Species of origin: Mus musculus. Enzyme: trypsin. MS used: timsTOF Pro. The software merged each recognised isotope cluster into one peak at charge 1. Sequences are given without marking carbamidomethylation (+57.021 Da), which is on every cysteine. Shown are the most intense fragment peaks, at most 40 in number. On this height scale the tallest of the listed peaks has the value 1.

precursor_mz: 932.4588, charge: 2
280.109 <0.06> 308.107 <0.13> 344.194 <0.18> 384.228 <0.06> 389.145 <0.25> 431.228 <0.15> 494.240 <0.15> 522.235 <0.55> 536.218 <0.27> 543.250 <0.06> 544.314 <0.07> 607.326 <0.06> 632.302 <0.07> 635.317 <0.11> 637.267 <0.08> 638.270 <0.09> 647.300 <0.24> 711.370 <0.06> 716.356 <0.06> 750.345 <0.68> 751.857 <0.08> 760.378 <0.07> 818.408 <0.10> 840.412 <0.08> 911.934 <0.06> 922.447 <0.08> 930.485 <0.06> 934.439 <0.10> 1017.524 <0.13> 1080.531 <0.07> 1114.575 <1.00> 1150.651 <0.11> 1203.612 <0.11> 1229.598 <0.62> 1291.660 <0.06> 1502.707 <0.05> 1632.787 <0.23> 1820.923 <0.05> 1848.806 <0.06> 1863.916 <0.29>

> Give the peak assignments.
647.300 -> y5+ | 760.378 -> y6+ | 930.485 -> y8+ | 1017.524 -> y9+ | 1114.575 -> y10+ | 1229.598 -> y11+ | 1502.707 -> y13+ | 751.857 -> y13++ | 522.235 -> b4+ | 635.317 -> b5+ | 750.345 -> b6+ | 934.439 -> b8+ | 344.194 -> b3-H2O+ | 494.240 -> a4+ | 607.326 -> a5+ | 1863.916 -> prec+ | 280.109 -> FC-CO internal | 308.107 -> FC internal | 389.145 -> CID internal | 536.218 -> FCID internal

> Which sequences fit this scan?
ITFCIDPSLGLNEEQK
Conf.: 99%

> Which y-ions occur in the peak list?
y5, y6, y8, y9, y10, y11 and y13.